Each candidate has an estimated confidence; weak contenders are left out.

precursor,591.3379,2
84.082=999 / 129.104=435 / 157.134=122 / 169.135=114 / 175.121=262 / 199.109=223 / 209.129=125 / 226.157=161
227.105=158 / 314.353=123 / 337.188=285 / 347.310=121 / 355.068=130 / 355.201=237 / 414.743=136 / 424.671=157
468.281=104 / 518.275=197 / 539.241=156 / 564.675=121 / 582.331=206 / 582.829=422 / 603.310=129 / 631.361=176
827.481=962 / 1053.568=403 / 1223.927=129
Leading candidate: KPEPVLATGNR
Match probability: 0.99
Lower-ranked matches: none in contention
Chemical formula: C51H88N16O16
Calculated monoisotopic mass: 1180.6564 Da
Explained intensity: 65%
Bond coverage: 5 of 10
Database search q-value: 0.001
Observed mass: 1180.661 Da
Order not shown by the fragments: K1-P2, P4-V5, A7-N10
Labelled peaks:
imm(K-NH3): 84.082
y8: 827.481
parent-NH3^2: 582.829
b3-H2O: 337.188
y1: 175.121
b3: 355.201
int. PE-CO: 199.109
parent-H2O^2: 582.331
y5: 518.275
y6: 631.361
b2: 226.157
int. PE: 227.105
b2-NH3: 209.129

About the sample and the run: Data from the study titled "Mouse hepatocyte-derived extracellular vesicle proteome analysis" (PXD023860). Species: Mus musculus. Sample conditions: strain: AML12; material: extracellular vesicles from hepatocyte conditioned medium; genotype: wild type; medium: serum-free medium; time: 48 h conditioning; extract: ultracentrifugation EV pellet. Peptides were produced with trypsin as the protease. The experiment used Q Exactive as its mass spectrometer.